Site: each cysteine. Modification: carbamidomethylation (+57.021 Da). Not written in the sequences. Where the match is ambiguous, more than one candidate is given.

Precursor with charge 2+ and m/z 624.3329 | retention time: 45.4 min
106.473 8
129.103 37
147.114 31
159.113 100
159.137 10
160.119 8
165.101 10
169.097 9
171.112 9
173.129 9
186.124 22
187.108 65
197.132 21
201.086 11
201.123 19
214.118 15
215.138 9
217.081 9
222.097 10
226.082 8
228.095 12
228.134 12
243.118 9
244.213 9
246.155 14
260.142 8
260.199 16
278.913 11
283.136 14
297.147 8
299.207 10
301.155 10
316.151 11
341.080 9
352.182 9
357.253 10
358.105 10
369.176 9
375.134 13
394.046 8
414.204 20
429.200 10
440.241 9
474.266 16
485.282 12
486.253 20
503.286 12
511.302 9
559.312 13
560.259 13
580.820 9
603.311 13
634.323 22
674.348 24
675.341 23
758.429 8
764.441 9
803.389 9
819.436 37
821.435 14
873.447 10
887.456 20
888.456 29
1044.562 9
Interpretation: SVELGKMQDLK [almost certain]
Mods: none; Precursor mass error: -6.3 ppm; Share of listed intensity explained: 40%; Bond coverage: 10 of 10; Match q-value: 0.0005; From protein: Uncharacterized protein (CHLRE_06g259100v5, A0A2K3DMK6); Residues: 551-561; Residues whose order the peaks leave open: none
Peak labels:
y1: 147.114
y2: 260.199
y4: 503.286
y5: 634.323
y7: 819.436
y10²⁺: 580.820
b2: 187.108
b3: 316.151
b5: 486.253
b8: 873.447
y1-H2O: 129.103
b2-H2O: 169.097
a2: 159.113
LGK internal: 299.207
MQD internal: 375.134
Likely interfering peptide: ASSINVAEVEAR, 2+, precursor 623.32. Ions: y2 246.155, y4 474.266, y5 603.311, y6 674.348, y8 887.456

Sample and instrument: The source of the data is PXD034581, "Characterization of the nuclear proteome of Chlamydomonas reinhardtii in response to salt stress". The biological source of the sample is Chlamydomonas reinhardtii. Recorded for this sample: strain: CC-503 cw92 mt+; material: cells; extract: nuclear proteins; medium: TAP medium; time: 24 h. enzyme=trypsin. What were the spectra measured on? maXis.